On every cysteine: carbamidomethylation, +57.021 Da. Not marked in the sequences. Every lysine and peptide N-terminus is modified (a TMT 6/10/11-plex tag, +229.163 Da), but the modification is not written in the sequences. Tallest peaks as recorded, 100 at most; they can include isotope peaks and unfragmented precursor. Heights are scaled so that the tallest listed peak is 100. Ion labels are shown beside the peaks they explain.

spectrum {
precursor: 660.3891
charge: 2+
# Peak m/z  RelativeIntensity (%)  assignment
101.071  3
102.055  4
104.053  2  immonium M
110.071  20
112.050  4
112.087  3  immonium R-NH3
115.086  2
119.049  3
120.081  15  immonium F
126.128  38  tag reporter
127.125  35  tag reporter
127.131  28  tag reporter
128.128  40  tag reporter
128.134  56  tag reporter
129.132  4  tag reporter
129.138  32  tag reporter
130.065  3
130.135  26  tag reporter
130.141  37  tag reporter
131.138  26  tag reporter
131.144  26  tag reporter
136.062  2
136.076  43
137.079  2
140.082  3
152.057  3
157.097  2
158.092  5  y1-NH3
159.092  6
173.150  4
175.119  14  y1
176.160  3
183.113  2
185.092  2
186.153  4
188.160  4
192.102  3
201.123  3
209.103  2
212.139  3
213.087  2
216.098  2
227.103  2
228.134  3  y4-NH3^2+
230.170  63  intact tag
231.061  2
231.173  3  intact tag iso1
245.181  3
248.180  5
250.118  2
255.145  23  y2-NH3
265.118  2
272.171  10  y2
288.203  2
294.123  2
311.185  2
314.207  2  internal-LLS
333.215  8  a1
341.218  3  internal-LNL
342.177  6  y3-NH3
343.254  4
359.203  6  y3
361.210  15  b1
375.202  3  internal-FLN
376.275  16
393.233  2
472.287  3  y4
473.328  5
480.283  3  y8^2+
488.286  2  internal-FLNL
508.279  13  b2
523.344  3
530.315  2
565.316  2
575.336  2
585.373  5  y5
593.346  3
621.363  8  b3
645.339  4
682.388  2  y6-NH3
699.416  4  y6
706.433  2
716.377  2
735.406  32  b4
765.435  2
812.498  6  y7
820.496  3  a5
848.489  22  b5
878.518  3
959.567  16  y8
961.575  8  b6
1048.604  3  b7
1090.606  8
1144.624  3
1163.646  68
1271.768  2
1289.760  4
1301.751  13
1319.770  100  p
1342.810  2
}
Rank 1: MFLNLLSPR
ID confidence: 0.99
Modifications: only the fixed ones
Chemical formula: C58[13C]4H103N14[15N]O14S
Error: +0.2 ppm
Bond coverage: 8 of 8
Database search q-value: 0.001
Protein: GTP-binding protein 1 (GTPBP1, O00178)
Position in protein: 378-386
Observed mass: 1318.764 Da

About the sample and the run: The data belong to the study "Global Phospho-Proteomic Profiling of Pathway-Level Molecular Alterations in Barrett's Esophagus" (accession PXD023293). The sample was obtained from Homo sapiens. Conditions of this sample: material: esophageal biopsy; multiplexed: Barrett's esophagus, paired adjacent normal and non-Barrett's control biopsies. Digest: trypsin. Instrument of acquisition: Q Exactive HF-X. These are deconvoluted peaks, so an ion of higher charge, the precursor included, can appear at its 1+ m/z.